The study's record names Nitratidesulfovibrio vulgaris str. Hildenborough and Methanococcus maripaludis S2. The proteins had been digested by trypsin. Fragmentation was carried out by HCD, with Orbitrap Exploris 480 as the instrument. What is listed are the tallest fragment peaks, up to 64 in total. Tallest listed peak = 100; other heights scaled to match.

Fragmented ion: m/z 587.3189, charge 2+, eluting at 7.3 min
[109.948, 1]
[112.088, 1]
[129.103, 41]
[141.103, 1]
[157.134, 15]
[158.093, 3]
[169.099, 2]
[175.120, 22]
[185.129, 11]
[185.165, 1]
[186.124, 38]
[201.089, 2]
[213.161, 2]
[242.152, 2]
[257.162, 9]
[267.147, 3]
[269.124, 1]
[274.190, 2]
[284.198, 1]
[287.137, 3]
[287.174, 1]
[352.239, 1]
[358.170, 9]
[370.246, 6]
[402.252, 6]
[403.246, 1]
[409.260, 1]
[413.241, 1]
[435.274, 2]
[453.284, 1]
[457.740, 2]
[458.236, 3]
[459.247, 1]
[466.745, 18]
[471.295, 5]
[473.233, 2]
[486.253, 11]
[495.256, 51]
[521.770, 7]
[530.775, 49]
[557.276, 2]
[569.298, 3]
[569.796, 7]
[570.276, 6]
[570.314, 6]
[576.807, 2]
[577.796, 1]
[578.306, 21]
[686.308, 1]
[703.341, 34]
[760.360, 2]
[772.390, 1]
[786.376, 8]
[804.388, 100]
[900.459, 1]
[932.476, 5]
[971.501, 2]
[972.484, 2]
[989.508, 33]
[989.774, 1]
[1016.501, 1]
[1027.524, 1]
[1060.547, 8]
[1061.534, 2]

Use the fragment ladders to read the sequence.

With m/z 587.3189 and charge 2+, the precursor has a neutral mass of 1172.623 Da.

y ions, from the C-terminus, starting at water plus a proton (19.018):
y1 175.120: +156.102 = R
y2 274.190: +99.070 = V
y3 402.252: +128.062 = Q
y? 703.341: +301.089 = tentatively D + W, order unknown
y? 804.388: +101.047 = T
y? 932.476: +128.088 = K
y? 989.508: +57.032 = G
y? 1060.547: +71.039 = A
From the last y ion to the intact peptide (MH+): 113.08 = L/I

b ions in order from the N-terminus, measured from a proton (1.007):
b2 185.129: +184.122 = tentatively A + L/I, order unknown
b3 242.152: +57.023 = G
b4 370.246: +128.094 = K
b5 471.295: +101.049 = T
b? 772.390: +301.095 = tentatively D + W, order unknown
From the final b ion to the full peptide (MH+, water subtracted): 383.23 = residues left unassigned

So far the sequence reads LAGKT<301.095>QVR, with masses in place of the unread parts. Each L may be isoleucine.

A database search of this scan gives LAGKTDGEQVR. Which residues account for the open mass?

DGE accounts for the 301.095 gap (calc. 301.091).
Calculated mass 1172.615 Da; observed 1172.623 Da.

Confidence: confident, 99%
Identified fragments: 112.088 immonium R-17 | 157.134 a2 | 158.093 y1-17 | 175.120 y1 | 185.129 b2 | 186.124 internal GK | 242.152 b3 | 257.162 y2-17 | 274.190 y2 | 287.174 internal GKT | 352.239 b4-18 | 370.246 b4 | 402.252 y3 | 453.284 b5-18 | 457.740 y8-18(2+) | 458.236 y8-17(2+) | 466.745 y8(2+) | 471.295 b5 | 486.253 y9-18(2+) | 495.256 y9(2+) | 521.770 y10-18(2+) | 530.775 y10(2+) | 569.298 b6-17 | 578.306 precursor-18(2+) | 686.308 y6-17 | 703.341 y6 | 772.390 b8 | 786.376 y7-18 | 804.388 y7 | 932.476 y8 | 971.501 y9-18 | 972.484 y9-17 | 989.508 y9 | 1060.547 y10